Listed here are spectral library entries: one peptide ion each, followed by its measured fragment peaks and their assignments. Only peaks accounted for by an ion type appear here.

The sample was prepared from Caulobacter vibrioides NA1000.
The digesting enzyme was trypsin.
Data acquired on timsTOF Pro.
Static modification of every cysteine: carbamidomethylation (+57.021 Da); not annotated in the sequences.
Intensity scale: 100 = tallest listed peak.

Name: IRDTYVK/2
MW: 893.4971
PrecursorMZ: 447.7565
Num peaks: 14
270.192 4 b2
385.222 10 b3
409.244 3 y3
458.272 7 a4
468.253 8 b4-H2O
486.266 46 b4
621.336 44 a5
625.316 3 y5
631.315 6 b5-H2O
649.330 100 b5
720.408 41 a6
748.397 41 b6
764.395 9 y6-NH3
894.501 79 precursor
Confidence: 95%

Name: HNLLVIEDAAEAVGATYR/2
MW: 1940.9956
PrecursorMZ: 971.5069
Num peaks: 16
235.083 1 b2-NH3
358.160 1 int(IED)
365.192 1 b3
439.225 1 y3
567.288 4 y5
577.343 5 b5
690.431 6 b6
737.394 4 y7
819.472 3 b7
866.432 2 y8
902.965 1 y17^2+
934.510 3 b8
937.467 1 y9
1008.504 4 y10
1252.590 1 y12
1942.003 100 precursor
Confidence: 99%

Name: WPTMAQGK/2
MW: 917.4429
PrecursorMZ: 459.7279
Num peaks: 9
257.121 9 int(AQG)
332.195 13 y3
403.227 27 y4
451.216 7 precursor-NH3^2+
529.245 9 int(PTMAQ)
534.269 55 y5
618.290 11 y6-NH3
635.319 49 y6
732.369 100 y7
Confidence: 99%

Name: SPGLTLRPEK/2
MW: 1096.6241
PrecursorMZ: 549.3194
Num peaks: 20
242.115 8 b3
355.199 3 b4
372.219 3 y6^2+
373.203 5 y3
419.757 2 y7-H2O^2+
420.257 2 y7-NH3^2+
448.268 2 y8-H2O^2+
457.275 3 y8^2+
497.294 3 y9-NH3^2+
529.308 14 y4
540.311 18 precursor-H2O^2+
642.392 8 y5
725.436 3 b7
726.411 5 y6-NH3
743.440 37 y6
838.499 2 y7-H2O
856.526 5 y7
913.547 36 y8
1010.599 82 y9
1097.629 100 precursor
Confidence: 99%

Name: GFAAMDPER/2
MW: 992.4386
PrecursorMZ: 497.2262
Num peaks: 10
276.136 7 b3
347.171 7 b4
401.215 71 y3
488.221 4 precursor-H2O^2+
488.723 6 precursor-NH3^2+
516.245 25 y4
593.230 3 b6
647.280 36 y5
718.316 71 y6
789.352 100 y7
Confidence: 99%